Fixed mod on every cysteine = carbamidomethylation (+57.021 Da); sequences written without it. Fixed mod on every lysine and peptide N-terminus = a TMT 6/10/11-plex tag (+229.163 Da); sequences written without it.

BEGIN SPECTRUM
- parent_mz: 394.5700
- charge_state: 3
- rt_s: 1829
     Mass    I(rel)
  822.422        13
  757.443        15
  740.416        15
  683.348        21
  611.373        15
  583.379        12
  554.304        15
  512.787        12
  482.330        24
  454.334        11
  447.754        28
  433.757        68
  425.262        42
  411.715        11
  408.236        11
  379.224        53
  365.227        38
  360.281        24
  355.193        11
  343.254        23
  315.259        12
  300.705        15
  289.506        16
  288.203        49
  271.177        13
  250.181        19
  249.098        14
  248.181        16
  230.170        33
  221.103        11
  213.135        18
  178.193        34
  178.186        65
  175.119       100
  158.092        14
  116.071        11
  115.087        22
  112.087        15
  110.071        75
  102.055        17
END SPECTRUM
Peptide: LREEHIR (very strong, 99%)
Elemental formula: C48[13C]4H89N16[15N]O14; Calculated mass: 1180.6879 Da; Precursor mass error: +0.2 ppm; Bond coverage: 6 of 6; Stretches of unproven order: none
Labelled peaks: 175.119 y1; 288.203 y2; 425.262 y3; 213.135 y3^2; 554.304 y4; 683.348 y5; 343.254 b1; 250.181 b2^2; 757.443 b4; 379.224 b4^2; 447.754 b5^2; 158.092 y1-NH3; 271.177 y2-NH3; 408.236 y3-NH3; 822.422 y6-NH3; 411.715 y6-NH3^2; 482.330 b2-NH3; 611.373 b3-NH3; 740.416 b4-NH3; 315.259 a1; 102.055 immonium E; 110.071 immonium H; 112.087 immonium R-NH3; 230.170 cleaved tag

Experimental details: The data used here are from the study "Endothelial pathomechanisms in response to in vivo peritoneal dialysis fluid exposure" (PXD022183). Organism: Homo sapiens. The protease here was trypsin. Spectra from Q Exactive, fragmentation method HCD.